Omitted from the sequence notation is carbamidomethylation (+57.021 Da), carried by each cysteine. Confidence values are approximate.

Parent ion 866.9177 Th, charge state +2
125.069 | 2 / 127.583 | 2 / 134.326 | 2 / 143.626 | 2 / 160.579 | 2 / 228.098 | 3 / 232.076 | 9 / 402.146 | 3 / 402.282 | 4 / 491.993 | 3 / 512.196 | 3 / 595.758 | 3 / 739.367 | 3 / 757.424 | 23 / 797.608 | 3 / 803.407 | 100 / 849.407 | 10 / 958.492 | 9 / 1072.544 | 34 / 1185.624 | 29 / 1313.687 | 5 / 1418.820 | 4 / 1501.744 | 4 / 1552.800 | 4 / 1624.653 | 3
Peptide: ACSTQLNSNPEEVRK
Confidence in the match: confident
Precursor error: -0.1 ppm
Bonds covered: 7 of 14
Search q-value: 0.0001
Observed mass: 1731.821 Da
Peak annotations:
125.069 | 2 = unassigned / 127.583 | 2 = unassigned / 134.326 | 2 = unassigned / 143.626 | 2 = unassigned / 160.579 | 2 = unassigned / 228.098 | 3 = unassigned / 232.076 | 9 = b2 / 402.146 | 3 = b4-H2O / 402.282 | 4 = y3 / 491.993 | 3 = unassigned / 512.196 | 3 = unassigned / 595.758 | 3 = unassigned / 739.367 | 3 = unassigned / 757.424 | 23 = y6 / 797.608 | 3 = unassigned / 803.407 | 100 = unassigned / 849.407 | 10 = unassigned / 958.492 | 9 = y8 / 1072.544 | 34 = y9 / 1185.624 | 29 = y10 / 1313.687 | 5 = y11 / 1418.820 | 4 = unassigned / 1501.744 | 4 = y13 / 1552.800 | 4 = unassigned / 1624.653 | 3 = unassigned

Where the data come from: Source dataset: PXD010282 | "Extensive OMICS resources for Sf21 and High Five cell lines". Species in the dataset: Spodoptera frugiperda and Trichoplusia ni. Recorded for this sample: strain: High Five; material: cells; extract: tryptic peptides, high pH reversed-phase prefractionated; method: MaxQuant Andromeda peak list, HCD FTMS. Protease used: trypsin. Charge deconvolution was applied to those fragments whose charge was readable.